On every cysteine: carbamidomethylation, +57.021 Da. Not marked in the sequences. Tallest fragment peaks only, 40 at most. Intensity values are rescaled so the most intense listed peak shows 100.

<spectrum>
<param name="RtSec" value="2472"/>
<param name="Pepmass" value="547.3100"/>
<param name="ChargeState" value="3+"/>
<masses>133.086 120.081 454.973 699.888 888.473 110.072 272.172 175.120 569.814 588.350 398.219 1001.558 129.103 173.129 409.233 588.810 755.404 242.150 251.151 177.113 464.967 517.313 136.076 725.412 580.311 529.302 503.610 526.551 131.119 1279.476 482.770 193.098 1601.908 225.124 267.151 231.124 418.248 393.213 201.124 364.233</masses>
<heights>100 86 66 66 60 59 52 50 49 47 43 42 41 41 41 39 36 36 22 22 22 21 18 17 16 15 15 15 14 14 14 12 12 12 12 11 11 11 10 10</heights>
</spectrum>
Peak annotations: 175.120: y1; 418.248: y3; 517.313: y4; 588.350: y5; 725.412: y6; 888.473: y7; 1001.558: y8; 569.814: y9++; 699.888: y11++; 242.150: b2; 755.404: y12-NH3++; 225.124: b2-NH3; 251.151: internal LH; 398.219: internal FLH; 110.072: imm. H; 120.081: imm. F; 136.076: imm. Y
Call: LQFLHIYHAVKDR (99%)
Observed mass: 1638.908 Da
Order not shown by the fragments: L1-Q2, F3-L4, K11-D12

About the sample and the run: The sample was sourced from Homo sapiens. Frag. method: HCD.